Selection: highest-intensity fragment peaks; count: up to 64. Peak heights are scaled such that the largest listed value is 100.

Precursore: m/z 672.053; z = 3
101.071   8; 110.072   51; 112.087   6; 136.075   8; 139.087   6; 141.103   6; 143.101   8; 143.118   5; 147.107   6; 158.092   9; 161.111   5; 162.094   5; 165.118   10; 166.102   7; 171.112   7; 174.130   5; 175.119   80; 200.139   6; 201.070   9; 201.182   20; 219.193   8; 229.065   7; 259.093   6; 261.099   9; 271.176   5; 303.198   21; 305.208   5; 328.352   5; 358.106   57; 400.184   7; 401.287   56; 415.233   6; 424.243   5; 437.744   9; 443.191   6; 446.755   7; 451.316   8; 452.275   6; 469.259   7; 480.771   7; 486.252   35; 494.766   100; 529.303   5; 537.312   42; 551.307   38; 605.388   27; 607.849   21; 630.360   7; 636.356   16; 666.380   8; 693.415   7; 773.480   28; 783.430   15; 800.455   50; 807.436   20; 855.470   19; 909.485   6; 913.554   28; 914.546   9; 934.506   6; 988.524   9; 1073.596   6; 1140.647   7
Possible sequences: {"[+304.2054]-FRHENIIGINDIIR": "70%", "[+304.2054]-FRHENIIGINDILR": "30%"}
I/L variants: identical fragment masses.
Peak identities (first sequence): y1 +R = 175.119; y3 +II = 401.287; y5 +ND = 630.360; y7 +GI = 800.455; y8 +I = 913.554; b1 +[+304.2054]-F = 452.275; b4++ +RHE = 437.744; b5 +N = 988.524; b5++ = 494.766; b6++ +I = 551.307; b7++ +I = 607.849; b8++ +G = 636.356; b11++ +IND = 807.436; y1-NH3 = 158.092; y2-NH3 = 271.176; y7-NH3 = 783.430; b5-NH3++ = 486.252; b12-NH3++ = 855.470; prec-NH3+++ = 666.380; int IG-CO = 143.118; int IG = 171.112; int GIND = 400.184; immonium H = 110.072; immonium R-NH3 = 112.087

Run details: Digestion enzyme: trypsin. MS used: Q Exactive.